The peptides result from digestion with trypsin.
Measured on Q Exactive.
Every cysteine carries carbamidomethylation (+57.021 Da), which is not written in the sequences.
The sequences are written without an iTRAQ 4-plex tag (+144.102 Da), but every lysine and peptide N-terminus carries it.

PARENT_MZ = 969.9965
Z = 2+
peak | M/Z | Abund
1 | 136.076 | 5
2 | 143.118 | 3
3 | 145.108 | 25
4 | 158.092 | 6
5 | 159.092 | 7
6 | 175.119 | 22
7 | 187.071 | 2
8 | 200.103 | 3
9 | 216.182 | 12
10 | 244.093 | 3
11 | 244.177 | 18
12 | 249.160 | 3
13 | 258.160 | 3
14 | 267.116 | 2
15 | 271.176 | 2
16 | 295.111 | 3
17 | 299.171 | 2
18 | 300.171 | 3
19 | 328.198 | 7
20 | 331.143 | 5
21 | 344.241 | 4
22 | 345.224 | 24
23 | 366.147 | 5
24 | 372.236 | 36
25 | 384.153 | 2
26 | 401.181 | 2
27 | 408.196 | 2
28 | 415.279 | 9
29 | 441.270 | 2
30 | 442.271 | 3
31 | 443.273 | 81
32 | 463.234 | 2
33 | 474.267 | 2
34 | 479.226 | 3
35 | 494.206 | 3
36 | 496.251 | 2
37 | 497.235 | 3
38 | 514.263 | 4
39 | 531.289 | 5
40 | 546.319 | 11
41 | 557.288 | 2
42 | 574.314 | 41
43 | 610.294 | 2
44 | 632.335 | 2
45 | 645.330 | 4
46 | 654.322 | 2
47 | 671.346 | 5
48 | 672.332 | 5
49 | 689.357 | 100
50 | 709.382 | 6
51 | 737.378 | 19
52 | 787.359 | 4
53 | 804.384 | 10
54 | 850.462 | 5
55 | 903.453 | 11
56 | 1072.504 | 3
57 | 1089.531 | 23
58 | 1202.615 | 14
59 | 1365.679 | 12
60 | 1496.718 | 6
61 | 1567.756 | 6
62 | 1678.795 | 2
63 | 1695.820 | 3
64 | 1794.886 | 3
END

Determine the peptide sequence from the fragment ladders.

In neutral form, the 2+ precursor at m/z 969.9965 has a mass of 1937.978 Da.

y series | from C-terminus | start H2O + H+ (19.018):
y1 175.119: +156.101 = R
y3 345.224: +170.105 = maybe A + V, or G + L/I; order not shown
y4 474.267: +129.043 = E
y5 531.289: +57.022 = G
y6 632.335: +101.046 = T
y7 689.357: +57.022 = G
y8 804.384: +115.027 = D
y9 903.453: +99.069 = V
y10 1089.531: +186.078 = W
y11 1202.615: +113.084 = L/I
y12 1365.679: +163.064 = Y
y13 1496.718: +131.039 = M
y14 1567.756: +71.038 = A
y15 1695.820: +128.064 = Q
From the last y ion to the whole peptide (MH+): 243.17 = V with the terminal +144.10

The b ions, taken from the N-terminus, build up from a proton (1.007):
b1 244.177: +243.170 = V with the terminal +144.10
b2 372.236: +128.059 = Q
b3 443.273: +71.037 = A
b4 574.314: +131.041 = M
b5 737.378: +163.064 = Y
b6 850.462: +113.084 = L/I

Partial sequence: VQAMYLWVDGTGE(170.105 Da)R. Mass does not tell L from I, so L stands for either.

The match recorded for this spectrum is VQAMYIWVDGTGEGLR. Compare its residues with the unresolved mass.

170.105: GL, 170.106 by calculation
The whole peptide comes to 1937.979 Da, against 1937.978 measured.

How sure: 99%
Explained peaks:
imm Y 136.076
intact tag 145.108
y1-17 158.092
imm W 159.092
y1 175.119
internal-GE 187.071
internal-QA 200.103
a1 216.182
internal-GEG 244.093
b1 244.177
internal-MY-28 267.116
y2-17 271.176
internal-MY 295.111
internal-IW 300.171
y3-17 328.198
internal-QAM 331.143
a2 344.241
y3 345.224
internal-AMY 366.147
b2 372.236
internal-WVD 401.181
internal-MYI 408.196
a3 415.279
b3 443.273
internal-YIW 463.234
y4 474.267
internal-QAMY 494.206
y5-17 514.263
y5 531.289
a4 546.319
b4-17 557.288
b4 574.314
y6 632.335
y7-18 671.346
y7-17 672.332
y7 689.357
a5 709.382
b5 737.378
y8-17 787.359
y8 804.384
b6 850.462
y9 903.453
y10-17 1072.504
y10 1089.531
y11 1202.615
y12 1365.679
y13 1496.718
y14 1567.756
y15-17 1678.795
y15 1695.820